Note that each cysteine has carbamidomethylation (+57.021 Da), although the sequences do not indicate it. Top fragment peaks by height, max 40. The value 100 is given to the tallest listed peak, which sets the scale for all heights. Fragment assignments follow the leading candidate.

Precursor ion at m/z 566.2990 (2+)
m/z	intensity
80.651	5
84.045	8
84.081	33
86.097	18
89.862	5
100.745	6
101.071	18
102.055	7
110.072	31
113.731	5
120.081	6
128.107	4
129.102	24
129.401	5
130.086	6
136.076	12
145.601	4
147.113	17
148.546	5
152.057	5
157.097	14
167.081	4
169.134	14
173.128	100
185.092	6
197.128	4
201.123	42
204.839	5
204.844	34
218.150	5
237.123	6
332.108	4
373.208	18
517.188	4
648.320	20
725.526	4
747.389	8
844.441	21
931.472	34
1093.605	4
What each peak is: y1 +K (147.11); y3 +PE (373.21); y6 +STS (648.32); y7 +V (747.39); y8 +P (844.44); y9 +S (931.47); b2 +TV (201.12); y1-H2O (129.10); y1-NH3 (130.09); a2 (173.13); int(SP-CO) (157.10); int(SP-H2O) (167.08); int(PV-CO) (169.13); int(SP) (185.09); int(PV) (197.13); Imm-E-H2O (84.05); Imm-K-NH3 (84.08); Imm-E (102.06)
First choice: TVSPVSTSPEK
Posterior probability: 99%
PTMs: none
Molecular formula: C48H82N12O19
Calculated mass: 1130.5819 Da
Mass error: +1.3 ppm

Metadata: Proteolysis: trypsin. MS/MS acquired on Q Exactive.